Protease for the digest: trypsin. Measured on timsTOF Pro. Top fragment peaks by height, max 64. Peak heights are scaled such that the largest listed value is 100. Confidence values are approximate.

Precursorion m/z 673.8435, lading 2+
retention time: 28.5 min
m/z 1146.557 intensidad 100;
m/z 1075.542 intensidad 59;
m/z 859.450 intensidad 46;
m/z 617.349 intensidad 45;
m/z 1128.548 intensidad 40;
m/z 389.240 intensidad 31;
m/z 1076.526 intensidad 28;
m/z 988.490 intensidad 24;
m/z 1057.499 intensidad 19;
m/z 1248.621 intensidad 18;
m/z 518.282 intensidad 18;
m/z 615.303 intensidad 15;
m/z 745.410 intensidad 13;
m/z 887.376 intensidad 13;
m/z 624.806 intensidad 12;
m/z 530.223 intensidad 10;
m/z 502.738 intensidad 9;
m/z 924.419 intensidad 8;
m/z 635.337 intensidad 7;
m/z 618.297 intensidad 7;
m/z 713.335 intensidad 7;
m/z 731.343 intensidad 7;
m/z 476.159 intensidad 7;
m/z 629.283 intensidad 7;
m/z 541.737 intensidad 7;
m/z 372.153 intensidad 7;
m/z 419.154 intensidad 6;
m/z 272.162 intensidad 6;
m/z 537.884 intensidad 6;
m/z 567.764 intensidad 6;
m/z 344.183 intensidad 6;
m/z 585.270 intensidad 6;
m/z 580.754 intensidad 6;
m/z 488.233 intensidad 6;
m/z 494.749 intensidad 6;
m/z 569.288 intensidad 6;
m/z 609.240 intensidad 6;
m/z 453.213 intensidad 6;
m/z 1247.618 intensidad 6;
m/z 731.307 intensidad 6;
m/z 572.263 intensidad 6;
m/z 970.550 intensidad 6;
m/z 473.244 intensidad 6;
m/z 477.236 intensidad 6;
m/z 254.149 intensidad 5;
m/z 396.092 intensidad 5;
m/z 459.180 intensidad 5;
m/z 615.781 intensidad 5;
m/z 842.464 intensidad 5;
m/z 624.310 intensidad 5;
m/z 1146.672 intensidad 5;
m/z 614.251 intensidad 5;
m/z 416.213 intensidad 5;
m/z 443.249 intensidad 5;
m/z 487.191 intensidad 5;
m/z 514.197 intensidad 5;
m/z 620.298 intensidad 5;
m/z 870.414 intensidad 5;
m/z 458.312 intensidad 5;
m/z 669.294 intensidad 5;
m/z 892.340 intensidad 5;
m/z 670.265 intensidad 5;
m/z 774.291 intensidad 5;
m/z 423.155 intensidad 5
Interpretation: VTASENQVEELK (prob. 99%)
PTMs: none; Monoisotopic mass: 1345.6725 Da; Precursor mass error: -0.1 ppm
Assignments:
| m/z | ion |
|---|---|
| 1146.557 | y10 |
| 1075.542 | y9 |
| 859.450 | y7 |
| 617.349 | y5 |
| 1128.548 | y10-H2O |
| 389.240 | y3 |
| 988.490 | y8 |
| 1057.499 | y9-H2O |
| 518.282 | y4 |
| 615.303 | y11-H2O^2+ |
| 745.410 | y6 |
| 372.153 | internal ENQ |
| 272.162 | b3 |
| 488.233 | b5 |
| 494.749 | y8^2+ |
| 1247.618 | y11 |
| 254.149 | b3-H2O |
| 624.310 | y11^2+ |